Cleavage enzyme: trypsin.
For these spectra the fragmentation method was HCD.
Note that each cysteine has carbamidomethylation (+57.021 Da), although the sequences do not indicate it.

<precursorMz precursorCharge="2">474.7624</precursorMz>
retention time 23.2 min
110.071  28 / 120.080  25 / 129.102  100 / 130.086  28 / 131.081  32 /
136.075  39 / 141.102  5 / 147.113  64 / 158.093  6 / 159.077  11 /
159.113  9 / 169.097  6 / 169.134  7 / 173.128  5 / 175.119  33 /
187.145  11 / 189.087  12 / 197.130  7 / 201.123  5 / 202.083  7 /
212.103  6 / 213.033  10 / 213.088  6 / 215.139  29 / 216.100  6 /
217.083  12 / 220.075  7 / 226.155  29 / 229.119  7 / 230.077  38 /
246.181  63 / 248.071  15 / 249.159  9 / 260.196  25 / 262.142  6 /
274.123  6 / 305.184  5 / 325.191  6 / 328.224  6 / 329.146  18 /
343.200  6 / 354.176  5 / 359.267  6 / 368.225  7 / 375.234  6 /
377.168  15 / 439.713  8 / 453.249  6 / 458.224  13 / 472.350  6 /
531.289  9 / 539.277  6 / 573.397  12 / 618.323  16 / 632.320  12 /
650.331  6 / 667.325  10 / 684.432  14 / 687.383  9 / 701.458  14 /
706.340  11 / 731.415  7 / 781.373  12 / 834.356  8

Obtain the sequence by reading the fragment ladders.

A neutral mass of 947.510 Da follows from the precursor at m/z 474.7624 with charge 2+.

y ladder as read from the C-terminus, with water plus a proton (19.018) as the base:
y1 147.113: +128.095 = K
y2 246.181: +99.068 = V
y3 359.267: +113.086 = L/I
y4 472.350: +113.083 = L/I
y5 573.397: +101.047 = T
y6 701.458: +128.061 = Q
From the last y ion to the intact peptide (MH+): 247.06 = a gap (could be C(+57.02) + S, in either order)

The steps fix <gap 247.06>QTLLVK, where a mass stands for residues that they leave open. L stands for leucine or isoleucine, which have the same mass.

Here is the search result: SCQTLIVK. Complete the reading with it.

SC[Carbamidomethyl] accounts for the 247.06 gap (calc. 247.063).
Total: 947.511 Da calculated, 947.510 Da from the precursor.

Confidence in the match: 0.99
Labelled peaks: y1-H2O 129.102, y1 147.113, y2 246.181, y1-NH3 130.086, b2 248.071, y6 701.458, y6-NH3 684.432, y5 573.397, a2 220.075, y3 359.267, internal TLI 328.224, internal QTL 343.200, y4 472.350